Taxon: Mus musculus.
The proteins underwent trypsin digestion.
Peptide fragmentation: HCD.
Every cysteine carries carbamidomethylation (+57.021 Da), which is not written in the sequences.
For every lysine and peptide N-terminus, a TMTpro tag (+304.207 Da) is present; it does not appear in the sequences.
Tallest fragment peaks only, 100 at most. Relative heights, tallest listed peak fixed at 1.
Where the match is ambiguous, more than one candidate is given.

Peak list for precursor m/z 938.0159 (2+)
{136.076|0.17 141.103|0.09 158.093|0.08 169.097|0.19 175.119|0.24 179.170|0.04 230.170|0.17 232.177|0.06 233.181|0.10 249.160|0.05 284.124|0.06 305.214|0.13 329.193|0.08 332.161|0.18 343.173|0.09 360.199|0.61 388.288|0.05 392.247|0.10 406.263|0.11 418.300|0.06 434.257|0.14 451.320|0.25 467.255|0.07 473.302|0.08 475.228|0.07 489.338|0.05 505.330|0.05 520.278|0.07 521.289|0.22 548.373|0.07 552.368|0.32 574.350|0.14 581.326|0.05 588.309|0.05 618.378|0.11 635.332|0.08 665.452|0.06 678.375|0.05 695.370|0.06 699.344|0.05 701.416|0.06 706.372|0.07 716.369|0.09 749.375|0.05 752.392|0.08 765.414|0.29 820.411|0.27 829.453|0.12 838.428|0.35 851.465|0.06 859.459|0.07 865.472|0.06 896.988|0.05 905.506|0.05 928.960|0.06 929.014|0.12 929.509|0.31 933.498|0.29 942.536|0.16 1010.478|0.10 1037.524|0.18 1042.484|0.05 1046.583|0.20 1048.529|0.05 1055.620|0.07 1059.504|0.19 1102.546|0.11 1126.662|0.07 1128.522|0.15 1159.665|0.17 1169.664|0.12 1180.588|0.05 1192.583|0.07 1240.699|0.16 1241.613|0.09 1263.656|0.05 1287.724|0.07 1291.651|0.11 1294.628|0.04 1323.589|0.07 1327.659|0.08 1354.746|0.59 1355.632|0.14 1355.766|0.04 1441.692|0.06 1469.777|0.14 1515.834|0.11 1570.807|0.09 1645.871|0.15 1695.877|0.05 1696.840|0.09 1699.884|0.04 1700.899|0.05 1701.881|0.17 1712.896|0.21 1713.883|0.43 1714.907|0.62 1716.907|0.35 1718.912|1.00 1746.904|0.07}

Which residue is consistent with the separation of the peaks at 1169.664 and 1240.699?
The residue mass of alanine (A) is 71.037, which matches the gap of 71.035.

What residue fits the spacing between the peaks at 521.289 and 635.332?
Observed 114.043, residue mass 114.043, matched to asparagine (N).

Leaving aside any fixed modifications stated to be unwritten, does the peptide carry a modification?
No, there is none to report.

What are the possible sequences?
TDNANILLQIDNAR, probability 0.99

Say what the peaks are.
m/z 360.199: y3
m/z 1354.746: y12
m/z 929.509: precursor-NH3^2+
m/z 933.498: b6
m/z 820.411: b5
m/z 175.119: y1
m/z 521.289: b2
m/z 1046.583: b7
m/z 1159.665: b8
m/z 1240.699: y11
m/z 942.536: y8
m/z 1469.777: y13
m/z 305.214: cleaved tag
m/z 1169.664: y10
m/z 829.453: y7
m/z 929.014: precursor-H2O^2+
m/z 1515.834: b11
m/z 406.263: b1
m/z 716.369: y6
m/z 343.173: y3-NH3
m/z 635.332: b3
m/z 158.093: y1-NH3
m/z 1287.724: b9
m/z 1055.620: y9
m/z 706.372: b4
m/z 475.228: y4
m/z 678.375: a4
m/z 905.506: a6
m/z 1700.899: b13
m/z 699.344: y6-NH3
m/z 588.309: y5

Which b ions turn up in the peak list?
b1, b2, b3, b4, b5, b6, b7, b8, b9, b11 and b13.